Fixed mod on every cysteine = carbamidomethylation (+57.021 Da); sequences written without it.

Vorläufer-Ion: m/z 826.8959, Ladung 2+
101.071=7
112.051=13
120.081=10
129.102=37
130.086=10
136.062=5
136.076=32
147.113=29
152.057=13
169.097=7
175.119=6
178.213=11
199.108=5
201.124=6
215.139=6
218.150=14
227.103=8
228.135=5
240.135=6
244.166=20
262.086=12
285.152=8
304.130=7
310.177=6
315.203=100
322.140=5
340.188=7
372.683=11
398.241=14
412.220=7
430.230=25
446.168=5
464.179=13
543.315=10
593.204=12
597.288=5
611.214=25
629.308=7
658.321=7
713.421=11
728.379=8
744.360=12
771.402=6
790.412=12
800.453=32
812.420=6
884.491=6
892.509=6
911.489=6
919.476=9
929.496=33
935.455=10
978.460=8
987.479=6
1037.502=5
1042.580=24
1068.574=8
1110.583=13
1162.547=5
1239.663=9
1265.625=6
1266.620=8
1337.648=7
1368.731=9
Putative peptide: WVNMIES[+79.9663]GIIDPAK
Confidence in the match: near certain
Chemical formula: C71H114N17O24PS
Mass error: +5.5 ppm
Matched intensity: 34%
Neutral mass: 1651.777 Da
Order taken from the database: W1-S7, G8-I9
Assignments:
ion	m/z
y1	147.113
y2	218.150
y3	315.203
y4	430.230
y5	543.315
y7	713.421
y1-H2O	129.102
y1-NH3	130.086
y2-NH3	201.124
y4-H2O	412.220
y9-H3PO4	911.489
y13-H3PO4	1368.731
b12-H3PO4	1337.648

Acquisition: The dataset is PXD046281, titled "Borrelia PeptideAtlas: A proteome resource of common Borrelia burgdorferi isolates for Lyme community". The specimen is from Borreliella burgdorferi. Sample conditions: run type: fraction series; strain: B31-5A4; extract: total proteome, high pH reversed-phase fractionation; fraction: fraction 1.